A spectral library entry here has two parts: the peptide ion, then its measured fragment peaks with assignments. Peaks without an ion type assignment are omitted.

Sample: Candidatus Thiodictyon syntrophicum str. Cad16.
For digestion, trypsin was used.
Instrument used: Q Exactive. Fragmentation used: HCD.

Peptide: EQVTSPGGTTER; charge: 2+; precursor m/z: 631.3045
173.129|15 [int VT-CO];
175.119|96 [y1];
183.113|25 [int VT-H2O];
201.124|27 [int VT];
212.103|62 [int PGG];
230.114|15 [a2];
240.098|521 [b2-H2O];
241.082|79 [b2-NH3];
258.108|363 [b2];
313.151|16 [int PGGT];
339.167|204 [b3-H2O];
357.176|105 [b3];
359.179|141 [y7++];
402.697|16 [y8++];
405.210|23 [y3];
440.214|88 [b4-H2O];
563.279|29 [y5];
620.300|139 [y6];
700.328|32 [y7-NH3];
717.353|999 [y7];
804.385|426 [y8];
905.434|756 [y9];
1004.502|454 [y10]
Estimated confidence: high, 99%

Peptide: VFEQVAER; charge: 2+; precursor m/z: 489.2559
120.081|735 [imm. F];
175.119|337 [y1];
219.149|795 [a2];
228.134|42 [int QV];
247.144|289 [b2];
249.123|88 [int FE-CO];
277.118|68 [int FE];
304.161|45 [y2];
375.199|353 [y3];
474.266|337 [y4];
584.318|87 [y5-H2O];
602.327|403 [y5];
713.356|81 [y6-H2O];
731.368|999 [y6];
878.436|313 [y7]
Estimated confidence: high, 99%

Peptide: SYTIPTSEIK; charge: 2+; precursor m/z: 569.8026
129.102|14 [y1-H2O];
136.075|89 [imm. Y];
147.112|23 [y1];
217.081|26 [int SE];
223.107|793 [a2];
251.102|292 [b2];
260.196|37 [y2];
324.155|19 [a3];
330.164|26 [int SEI];
334.138|388 [b3-H2O];
337.688|38 [y6++];
352.148|178 [b3];
371.228|32 [y3-H2O];
415.181|203 [int PTSE];
447.223|43 [b4-H2O];
476.271|75 [y4];
528.265|71 [int PTSEI];
577.319|32 [y5];
656.356|30 [y6-H2O];
674.370|999 [y6];
787.457|77 [y7];
888.502|272 [y8]
Estimated confidence: high, 99%

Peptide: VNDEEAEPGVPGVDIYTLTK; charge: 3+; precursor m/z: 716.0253
127.087|78 [int PG-CO];
129.102|99 [y1-H2O];
130.087|34 [y1-NH3];
147.113|53 [y1];
155.082|551 [int PG];
230.078|64 [int ND];
254.150|353 [int PGV];
329.146|72 [b3];
361.247|69 [y3];
369.177|339 [int PGVD];
374.121|65 [int DEE];
462.294|95 [y4];
482.262|104 [int PGVDI];
553.809|999 [y10++];
625.357|257 [y5];
787.313|214 [b7];
853.470|397 [y7];
941.386|234 [b9];
952.542|79 [y8];
1009.559|309 [y9];
1040.459|97 [b10];
1106.609|950 [y10]
Estimated confidence: high, 99%

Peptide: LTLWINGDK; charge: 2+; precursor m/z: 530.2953
129.102|58 [y1-H2O];
130.086|52 [y1-NH3];
147.113|77 [y1];
159.092|325 [imm. W];
172.071|26 [int NG];
187.144|658 [a2];
197.129|218 [b2-H2O];
215.139|442 [b2];
228.134|36 [int IN];
272.176|171 [int LW-CO];
300.170|289 [int LW];
310.213|195 [b3-H2O];
319.161|242 [y3];
400.182|62 [int INGD];
401.218|42 [int TLW];
413.253|47 [int LWI];
416.178|181 [y4-NH3];
433.205|578 [y4];
546.289|817 [y5];
732.368|999 [y6];
845.451|721 [y7];
946.502|309 [y8]
Estimated confidence: high, 99%